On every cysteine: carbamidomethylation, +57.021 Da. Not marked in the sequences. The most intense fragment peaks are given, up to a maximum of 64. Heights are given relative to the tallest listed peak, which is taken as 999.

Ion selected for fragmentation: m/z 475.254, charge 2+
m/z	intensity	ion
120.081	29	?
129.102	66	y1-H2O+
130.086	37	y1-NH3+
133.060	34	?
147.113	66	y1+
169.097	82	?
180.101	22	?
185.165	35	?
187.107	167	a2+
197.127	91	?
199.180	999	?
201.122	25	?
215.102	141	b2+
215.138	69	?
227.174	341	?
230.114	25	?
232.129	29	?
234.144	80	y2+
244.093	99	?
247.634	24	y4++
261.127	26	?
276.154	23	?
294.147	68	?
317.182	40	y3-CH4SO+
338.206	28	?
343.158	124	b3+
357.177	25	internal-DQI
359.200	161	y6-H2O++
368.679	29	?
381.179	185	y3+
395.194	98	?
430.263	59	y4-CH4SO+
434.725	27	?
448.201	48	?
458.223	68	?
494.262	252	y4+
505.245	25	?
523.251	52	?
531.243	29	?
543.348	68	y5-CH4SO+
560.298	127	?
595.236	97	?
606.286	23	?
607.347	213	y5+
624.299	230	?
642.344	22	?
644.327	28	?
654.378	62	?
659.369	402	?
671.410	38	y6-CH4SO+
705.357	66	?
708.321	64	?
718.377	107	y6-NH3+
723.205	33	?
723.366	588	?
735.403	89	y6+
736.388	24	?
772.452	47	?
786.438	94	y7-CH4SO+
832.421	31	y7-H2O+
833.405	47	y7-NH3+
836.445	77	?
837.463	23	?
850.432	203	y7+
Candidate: VDQIIM(+15.99)SK
Confidence in the match: confident, 99%
Elemental formula: C40H72N10O14S
Share of listed intensity explained: 35%
Cleavages seen: 7 of 7
Protein: T-complex protein 1 subunit theta (cct-8, Q9N358)
Stretches of unproven order: none

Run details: Taxonomy: Caenorhabditis elegans. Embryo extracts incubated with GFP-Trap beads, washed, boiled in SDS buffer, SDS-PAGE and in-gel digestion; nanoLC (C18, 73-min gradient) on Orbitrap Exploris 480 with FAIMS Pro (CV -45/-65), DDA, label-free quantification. Digestion protease: trypsin. Spectra from Orbitrap Exploris 480, fragmentation method HCD.